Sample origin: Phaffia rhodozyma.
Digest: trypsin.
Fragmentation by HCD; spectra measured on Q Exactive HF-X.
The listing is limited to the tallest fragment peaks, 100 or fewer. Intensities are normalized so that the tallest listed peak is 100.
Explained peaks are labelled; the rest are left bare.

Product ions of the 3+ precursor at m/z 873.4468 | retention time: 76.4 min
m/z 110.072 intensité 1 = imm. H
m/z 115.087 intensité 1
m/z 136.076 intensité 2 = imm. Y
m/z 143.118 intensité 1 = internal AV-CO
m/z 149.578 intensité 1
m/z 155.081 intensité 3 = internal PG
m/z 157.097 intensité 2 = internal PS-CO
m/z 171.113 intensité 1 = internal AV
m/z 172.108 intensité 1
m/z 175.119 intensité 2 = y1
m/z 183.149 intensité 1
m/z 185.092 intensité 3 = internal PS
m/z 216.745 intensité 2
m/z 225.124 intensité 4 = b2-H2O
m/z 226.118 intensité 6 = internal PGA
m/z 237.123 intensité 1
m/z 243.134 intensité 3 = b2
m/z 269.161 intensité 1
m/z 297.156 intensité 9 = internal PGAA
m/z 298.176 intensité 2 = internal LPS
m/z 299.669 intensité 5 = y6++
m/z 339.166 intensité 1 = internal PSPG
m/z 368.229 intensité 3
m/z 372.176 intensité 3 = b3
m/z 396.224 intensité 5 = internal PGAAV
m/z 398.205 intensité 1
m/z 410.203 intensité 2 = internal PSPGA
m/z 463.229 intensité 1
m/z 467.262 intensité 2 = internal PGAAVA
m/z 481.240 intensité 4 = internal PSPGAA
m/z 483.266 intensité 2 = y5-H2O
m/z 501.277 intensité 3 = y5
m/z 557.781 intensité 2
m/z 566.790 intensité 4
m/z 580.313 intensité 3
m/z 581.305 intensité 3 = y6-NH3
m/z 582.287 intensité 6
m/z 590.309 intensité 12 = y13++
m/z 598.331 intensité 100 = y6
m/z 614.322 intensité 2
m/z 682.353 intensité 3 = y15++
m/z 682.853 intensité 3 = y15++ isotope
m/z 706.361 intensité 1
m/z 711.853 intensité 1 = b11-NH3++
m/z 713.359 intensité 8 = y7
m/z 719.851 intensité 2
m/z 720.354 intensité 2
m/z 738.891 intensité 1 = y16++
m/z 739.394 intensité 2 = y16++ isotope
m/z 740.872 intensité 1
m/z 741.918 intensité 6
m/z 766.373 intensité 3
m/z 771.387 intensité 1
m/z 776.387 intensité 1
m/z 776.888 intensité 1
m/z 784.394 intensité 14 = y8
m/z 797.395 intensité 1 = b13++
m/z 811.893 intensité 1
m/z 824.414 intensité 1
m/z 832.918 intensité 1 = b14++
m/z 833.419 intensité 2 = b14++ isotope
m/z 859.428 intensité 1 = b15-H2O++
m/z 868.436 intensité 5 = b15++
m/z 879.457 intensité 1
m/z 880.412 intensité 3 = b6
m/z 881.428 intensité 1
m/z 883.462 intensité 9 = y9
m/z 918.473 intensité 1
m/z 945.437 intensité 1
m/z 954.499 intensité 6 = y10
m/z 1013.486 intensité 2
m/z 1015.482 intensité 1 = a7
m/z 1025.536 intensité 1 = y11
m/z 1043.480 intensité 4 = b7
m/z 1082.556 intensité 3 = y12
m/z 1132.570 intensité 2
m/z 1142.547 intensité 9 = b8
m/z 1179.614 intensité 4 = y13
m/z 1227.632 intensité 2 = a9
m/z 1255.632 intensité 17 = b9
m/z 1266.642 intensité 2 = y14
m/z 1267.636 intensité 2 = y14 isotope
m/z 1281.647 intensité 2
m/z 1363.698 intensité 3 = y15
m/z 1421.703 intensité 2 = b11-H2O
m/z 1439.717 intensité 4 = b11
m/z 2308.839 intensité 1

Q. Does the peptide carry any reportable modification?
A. Affirmative: acetylation on the N-terminus and a diglycine remnant of ubiquitin on K5.

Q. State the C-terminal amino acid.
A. That is arginine (R).

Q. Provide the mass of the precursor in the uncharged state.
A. 2617.319 Da. Working: subtract the proton mass 1.00728 from the m/z, then multiply by 3.

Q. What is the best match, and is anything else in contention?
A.
  [Acetyl]-SLEEK[GG]HYVLPSPGAAVADPPAASR (99%)

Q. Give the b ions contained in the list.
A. b2, b3, b6, b7, b8, b9, b11, b13, b14 and b15.

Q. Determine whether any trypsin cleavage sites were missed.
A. None present.

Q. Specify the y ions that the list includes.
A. y1, y5, y6, y7, y8, y9, y10, y11, y12, y13, y14, y15 and y16.